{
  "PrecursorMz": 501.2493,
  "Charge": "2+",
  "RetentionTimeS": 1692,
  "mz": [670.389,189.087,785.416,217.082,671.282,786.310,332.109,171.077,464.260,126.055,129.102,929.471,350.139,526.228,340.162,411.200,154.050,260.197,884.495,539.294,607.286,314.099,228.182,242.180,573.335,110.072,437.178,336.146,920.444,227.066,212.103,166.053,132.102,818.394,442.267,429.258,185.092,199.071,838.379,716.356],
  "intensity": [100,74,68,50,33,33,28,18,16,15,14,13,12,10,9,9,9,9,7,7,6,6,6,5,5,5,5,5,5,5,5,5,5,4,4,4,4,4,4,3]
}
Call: SEDPNQAKL (confidence 0.99)
Modifications: none
Chemical formula: C41H68N12O17
Precursor error: +1.5 ppm
Share of listed intensity explained: 61%
Taxon: Homo sapiens
Neutral mass: 1000.484 Da
Residues the ladder does not order: S1-E2, N5-A7
Fragment matches:
132.10	y(1)+
189.09	a(2)+
199.07	b(2)-H2O+
212.10	int. PN
217.08	b(2)+
260.20	y(2)+
314.10	b(3)-H2O+
332.11	b(3)+
340.16	int. PNQ
411.20	int. PNQA
442.27	y(4)-NH3+
539.29	int. PNQAK
573.34	y(5)+
670.39	y(6)+
785.42	y(7)+

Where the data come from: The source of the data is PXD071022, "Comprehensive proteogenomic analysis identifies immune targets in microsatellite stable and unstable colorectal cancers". The sample was prepared from Homo sapiens. The sample: material: primary tumor tissue (colon); clinical group: colorectal adenocarcinoma; extract: HLA class I peptides (W6/32 immunoprecipitation). Digestion protocol: none (no protease). The peptides were measured on Orbitrap Ascend.